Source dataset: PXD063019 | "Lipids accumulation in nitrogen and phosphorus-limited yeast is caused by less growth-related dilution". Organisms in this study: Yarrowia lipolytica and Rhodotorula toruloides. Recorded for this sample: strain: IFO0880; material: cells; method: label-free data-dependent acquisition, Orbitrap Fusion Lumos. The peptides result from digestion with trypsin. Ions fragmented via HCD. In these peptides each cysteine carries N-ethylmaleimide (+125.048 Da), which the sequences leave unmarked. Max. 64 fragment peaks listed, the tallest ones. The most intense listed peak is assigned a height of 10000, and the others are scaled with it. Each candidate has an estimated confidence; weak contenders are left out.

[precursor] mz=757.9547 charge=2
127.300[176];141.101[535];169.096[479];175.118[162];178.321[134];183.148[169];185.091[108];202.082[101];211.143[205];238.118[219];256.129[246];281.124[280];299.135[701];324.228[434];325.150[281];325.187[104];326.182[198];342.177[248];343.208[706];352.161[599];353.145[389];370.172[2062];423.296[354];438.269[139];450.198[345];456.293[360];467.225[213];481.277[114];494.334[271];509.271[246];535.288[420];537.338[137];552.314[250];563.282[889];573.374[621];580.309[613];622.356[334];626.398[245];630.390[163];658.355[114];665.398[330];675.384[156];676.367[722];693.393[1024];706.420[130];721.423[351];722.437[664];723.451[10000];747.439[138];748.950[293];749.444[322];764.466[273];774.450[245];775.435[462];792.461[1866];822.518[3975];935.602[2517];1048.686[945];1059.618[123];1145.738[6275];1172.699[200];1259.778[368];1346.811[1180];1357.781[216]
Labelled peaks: 175.118 y1; 343.208 y3; 456.293 y4; 626.398 y6; 723.451 y7; 822.518 y8; 935.602 y9; 1048.686 y10; 1145.738 y11; 573.374 y11^2; 1259.778 y12; 630.390 y12^2; 1346.811 y13; 722.437 y14^2; 169.096 b2; 256.129 b3; 370.172 b4; 467.225 b5; 580.309 b6; 693.393 b7; 792.461 b8; 1059.618 b11; 1172.699 b12; 326.182 y3-17; 706.420 y7-17; 665.398 y13-17^2; 238.118 b3-18; 352.161 b4-18; 353.145 b4-17; 450.198 b5-17; 563.282 b6-17; 675.384 b7-18; 676.367 b7-17; 774.450 b8-18; 775.435 b8-17; 141.101 a2; 342.177 a4; 552.314 a6; 764.466 a8; 748.950 prec-18^2; 749.444 prec-17^2; 183.148 PL-28 internal; 185.091 PS internal; 202.082 SN internal; 211.143 PL internal; 281.124 PSN-18 internal; 299.135 PSN internal; 324.228 PLL internal; 325.187 NPL internal; 423.296 PLLV internal; 438.269 NPLL internal; 509.271 PSNPL internal; 622.356 PSNPLL internal
Proposed sequence: APSNPLLVPGLLPAR
Reliability: near certain
Mods: none | Precursor error: -2.1 ppm | Intensity explained: 95% | Bonds covered: 12 of 14 | Precursor neutral mass: 1513.895 Da | Order not fixed by the main ion series: G10-L11, P13-A14